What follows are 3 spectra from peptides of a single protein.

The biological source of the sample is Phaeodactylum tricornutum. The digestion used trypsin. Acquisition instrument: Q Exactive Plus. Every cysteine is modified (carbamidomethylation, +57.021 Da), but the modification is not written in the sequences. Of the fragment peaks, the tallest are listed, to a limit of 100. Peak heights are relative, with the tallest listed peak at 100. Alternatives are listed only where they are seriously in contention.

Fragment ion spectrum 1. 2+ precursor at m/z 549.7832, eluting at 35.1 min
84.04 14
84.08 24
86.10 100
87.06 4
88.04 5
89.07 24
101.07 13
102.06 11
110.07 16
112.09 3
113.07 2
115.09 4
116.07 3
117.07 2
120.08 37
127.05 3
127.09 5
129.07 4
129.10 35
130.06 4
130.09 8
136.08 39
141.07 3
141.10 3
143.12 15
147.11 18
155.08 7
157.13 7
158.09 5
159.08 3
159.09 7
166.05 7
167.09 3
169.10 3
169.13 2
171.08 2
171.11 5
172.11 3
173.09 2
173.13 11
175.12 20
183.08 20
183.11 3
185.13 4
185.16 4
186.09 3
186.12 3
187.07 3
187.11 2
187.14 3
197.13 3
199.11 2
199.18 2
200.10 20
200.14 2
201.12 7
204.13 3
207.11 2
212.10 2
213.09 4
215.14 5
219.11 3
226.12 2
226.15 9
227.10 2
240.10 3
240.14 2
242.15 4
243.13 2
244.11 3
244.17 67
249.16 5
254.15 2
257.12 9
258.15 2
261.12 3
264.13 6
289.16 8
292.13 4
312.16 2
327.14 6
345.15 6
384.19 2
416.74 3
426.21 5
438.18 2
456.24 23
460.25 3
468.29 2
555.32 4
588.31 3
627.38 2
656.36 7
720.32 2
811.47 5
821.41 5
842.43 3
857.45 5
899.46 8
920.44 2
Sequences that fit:
1. AQGWTVPDPK (99%)
Fragment assignments:
* 84.04 = imm Q-NH3
* 84.08 = imm K-NH3
* 88.04 = imm D
* 101.07 = imm Q
* 129.10 = y1-H2O
* 130.09 = y1-NH3
* 147.11 = y1
* 159.09 = imm W
* 172.11 = a2
* 183.08 = b2-NH3
* 200.10 = b2
* 226.15 = y2-H2O
* 240.10 = b3-NH3
* 244.17 = y2
* 257.12 = b3
* 327.14 = int GWT-H2O
* 345.15 = int GWT
* 456.24 = y4
* 555.32 = y5
* 656.36 = y6
* 842.43 = y7
* 899.46 = y8

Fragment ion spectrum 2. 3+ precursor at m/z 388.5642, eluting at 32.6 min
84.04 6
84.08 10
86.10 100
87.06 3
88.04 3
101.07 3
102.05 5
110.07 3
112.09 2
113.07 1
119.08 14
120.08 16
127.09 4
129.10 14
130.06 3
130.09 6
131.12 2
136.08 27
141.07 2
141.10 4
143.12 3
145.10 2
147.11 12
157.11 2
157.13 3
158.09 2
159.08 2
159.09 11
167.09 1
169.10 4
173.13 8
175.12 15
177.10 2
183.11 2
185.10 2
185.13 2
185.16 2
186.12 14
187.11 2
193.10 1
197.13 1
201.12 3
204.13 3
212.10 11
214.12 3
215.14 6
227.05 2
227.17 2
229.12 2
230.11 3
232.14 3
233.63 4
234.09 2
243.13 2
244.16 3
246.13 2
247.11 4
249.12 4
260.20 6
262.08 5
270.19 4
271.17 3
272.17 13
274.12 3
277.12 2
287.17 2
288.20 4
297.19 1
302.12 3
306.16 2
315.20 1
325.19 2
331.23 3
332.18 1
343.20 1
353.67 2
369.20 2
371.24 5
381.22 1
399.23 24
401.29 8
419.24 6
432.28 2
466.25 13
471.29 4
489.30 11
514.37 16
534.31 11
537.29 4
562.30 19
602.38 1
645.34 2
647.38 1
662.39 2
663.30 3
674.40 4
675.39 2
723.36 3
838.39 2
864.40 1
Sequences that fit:
1. RLEYLGTALK (99%)
Fragment assignments:
* 84.04 = imm E-H2O
* 84.08 = imm K-NH3
* 86.10 = imm L/I
* 102.05 = imm E
* 112.09 = imm R-NH3
* 127.09 = b2-NH3²⁺
* 129.10 = y1-H2O
* 130.09 = y1-NH3
* 136.08 = imm Y
* 147.11 = y1
* 212.10 = int GTA-H2O
* 230.11 = int GTA
* 260.20 = y2
* 270.19 = b2
* 331.23 = y3
* 343.20 = int LGTA
* 371.24 = a3
* 381.22 = b3-H2O
* 399.23 = b3
* 432.28 = y4
* 471.29 = y5-H2O
* 489.30 = y5
* 562.30 = b4
* 602.38 = y6
Another precursor seems to contribute: NVIDWAPHGR (3+, m/z 388.87): y1 175.12, b2 214.12, y2 232.14, y3 369.20, y4 466.25, y5 537.29, y6 723.36

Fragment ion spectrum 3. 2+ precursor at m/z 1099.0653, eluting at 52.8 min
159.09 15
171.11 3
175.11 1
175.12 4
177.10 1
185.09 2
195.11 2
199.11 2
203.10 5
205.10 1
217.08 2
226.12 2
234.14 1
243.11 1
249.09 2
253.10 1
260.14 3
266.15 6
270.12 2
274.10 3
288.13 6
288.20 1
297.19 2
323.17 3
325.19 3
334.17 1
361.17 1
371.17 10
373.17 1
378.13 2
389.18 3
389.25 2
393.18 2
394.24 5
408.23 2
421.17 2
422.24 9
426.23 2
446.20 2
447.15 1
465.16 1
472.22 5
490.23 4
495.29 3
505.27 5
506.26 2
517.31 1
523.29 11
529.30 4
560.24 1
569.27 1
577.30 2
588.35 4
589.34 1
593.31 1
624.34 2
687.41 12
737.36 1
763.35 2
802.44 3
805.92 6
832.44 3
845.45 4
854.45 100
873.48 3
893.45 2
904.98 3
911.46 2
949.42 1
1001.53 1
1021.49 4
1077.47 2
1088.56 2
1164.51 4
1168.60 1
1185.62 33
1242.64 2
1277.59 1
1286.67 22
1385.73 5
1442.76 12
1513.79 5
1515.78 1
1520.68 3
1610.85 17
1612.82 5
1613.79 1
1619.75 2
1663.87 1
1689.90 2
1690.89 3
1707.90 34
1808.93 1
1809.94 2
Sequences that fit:
1. TTWTPPAGVTPSQADVAQTIR (99%)
Fragment assignments:
* 159.09 = imm W
* 171.11 = int VA
* 175.11 = a2
* 175.12 = y1
* 185.09 = b2-H2O
* 195.11 = int PP
* 199.11 = int TP
* 203.10 = b2
* 226.12 = int PAG
* 260.14 = int TW-CO
* 266.15 = int PPA
* 270.12 = int TW-H2O
* 288.13 = int TW
* 288.20 = y2
* 323.17 = int PPAG
* 325.19 = int PAGV
* 371.17 = b3-H2O
* 389.18 = b3
* 389.25 = y3
* 422.24 = int PPAGV
* 426.23 = int PAGVT
* 472.22 = b4-H2O
* 490.23 = b4
* 517.31 = y4
* 523.29 = int PPAGVT
* 569.27 = b5-H2O
* 588.35 = y5
* 593.31 = y11²⁺
* 687.41 = y6
* 737.36 = b7-H2O
* 802.44 = y7
* 805.92 = y16²⁺
* 845.45 = y17-H2O²⁺
* 854.45 = y17²⁺
* 873.48 = y8
* 893.45 = b9-H2O
* 904.98 = y18²⁺
* 911.46 = b9
* 1001.53 = y9
* 1088.56 = y10
* 1168.60 = y11-NH3
* 1185.62 = y11
* 1286.67 = y12
* 1385.73 = y13
* 1442.76 = y14
* 1513.79 = y15
* 1610.85 = y16
* 1689.90 = y17-H2O
* 1690.89 = y17-NH3
* 1707.90 = y17
* 1808.93 = y18
* 1809.94 = y18 M+1

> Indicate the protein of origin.
DUF1499 domain-containing protein (PTTT1_LOCUS21154, A0A8J9TL52).

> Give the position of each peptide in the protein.
TTWTPPAGVTPSQADVAQTIR (68-88), RLEYLGTALK (175-184), AQGWTVPDPK (185-194).

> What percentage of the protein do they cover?
The peptides cover 41 of the 195 residues, i.e. 21%.